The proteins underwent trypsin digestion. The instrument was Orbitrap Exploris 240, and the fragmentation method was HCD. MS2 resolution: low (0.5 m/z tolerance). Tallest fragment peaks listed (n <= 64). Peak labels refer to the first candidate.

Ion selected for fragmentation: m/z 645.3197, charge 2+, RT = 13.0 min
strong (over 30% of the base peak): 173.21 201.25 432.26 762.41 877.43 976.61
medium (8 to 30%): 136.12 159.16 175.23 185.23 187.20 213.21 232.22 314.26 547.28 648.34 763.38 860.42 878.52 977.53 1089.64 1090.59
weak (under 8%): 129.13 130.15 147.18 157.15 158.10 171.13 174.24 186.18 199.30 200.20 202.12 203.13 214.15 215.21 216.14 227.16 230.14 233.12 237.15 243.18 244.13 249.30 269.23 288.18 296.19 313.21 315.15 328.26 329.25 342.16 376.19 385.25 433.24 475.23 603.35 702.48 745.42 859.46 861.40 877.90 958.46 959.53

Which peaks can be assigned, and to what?
ion	m/z
y1	175.23
y2	232.22
y4	432.26
y5	547.28
y6	648.34
y7	762.41
y8	877.43
y9	976.61
y10	1089.64
b2	201.25
b3	314.26
y1-H2O	157.15
y2-NH3	215.21
y7-NH3	745.42
y8-H2O	859.46
y8-NH3	860.42
y9-H2O	958.46
y9-NH3	959.53
b3-H2O	296.19
a2	173.21
a4	385.25
y4 iso1	433.24
y7 iso1	763.38
y8-NH3 iso1	861.40
y9 iso1	977.53
y10 iso1	1090.59

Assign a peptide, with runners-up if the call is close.
SIIVDNTDAEGR
P(correct): 0.99

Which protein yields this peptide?
Cytosol aminopeptidase (LOC552109, A0A7M7IS14), residues 350 to 361.

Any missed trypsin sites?
Missed cleavages: none.